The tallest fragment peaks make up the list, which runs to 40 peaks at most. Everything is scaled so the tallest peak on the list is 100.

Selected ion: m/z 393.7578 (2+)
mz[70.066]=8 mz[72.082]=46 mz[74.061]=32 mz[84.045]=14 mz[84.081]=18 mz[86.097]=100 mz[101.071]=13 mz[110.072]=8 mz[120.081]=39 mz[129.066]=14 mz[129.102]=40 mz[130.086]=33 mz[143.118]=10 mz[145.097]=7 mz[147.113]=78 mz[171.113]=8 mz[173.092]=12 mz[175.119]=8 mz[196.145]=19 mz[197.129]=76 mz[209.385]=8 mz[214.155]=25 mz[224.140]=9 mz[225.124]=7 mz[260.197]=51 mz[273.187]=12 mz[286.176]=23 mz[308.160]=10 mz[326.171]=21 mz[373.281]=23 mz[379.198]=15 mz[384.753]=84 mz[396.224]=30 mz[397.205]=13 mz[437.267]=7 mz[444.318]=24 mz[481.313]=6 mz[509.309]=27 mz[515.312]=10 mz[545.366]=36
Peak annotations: 74.061 imm. T, 84.045 imm. Q-NH3, 84.081 imm. K-NH3, 86.097 imm. L/I, 101.071 a1, 129.102 y1-H2O, 130.086 y1-NH3, 145.097 int(TA-CO), 147.113 y1, 173.092 int(TA), 214.155 a2, 224.140 b2-H2O, 225.124 b2-NH3, 260.197 y2, 273.187 y5++, 286.176 int(ITA), 326.171 b3-NH3, 373.281 y3, 384.753 parent-H2O++, 396.224 b4-H2O, 397.205 b4-NH3, 444.318 y4, 509.309 b5-H2O, 545.366 y5
Best hit: QITAIIK
Estimated probability: 0.99
Other candidates: none in contention
Elemental formula: C36H67N9O10 | Error: -0.1 ppm | Source protein: Nitrogen regulatory protein PII (glnK, Q0KDM3) | Organism: Cupriavidus necator

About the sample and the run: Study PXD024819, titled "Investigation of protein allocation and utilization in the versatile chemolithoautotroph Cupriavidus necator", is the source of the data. Species: Cupriavidus necator H16. Conditions of this sample: strain: H16 (DSM 428); genome: GCA_000009285.2; material: whole cells; setting: chemostat steady state; medium: minimal medium, ammonium limitation (fructose carbon source); dilution rate: 0.20 per hour. Proteins were cut into peptides with trypsin. Measured on Q Exactive HF (HCD).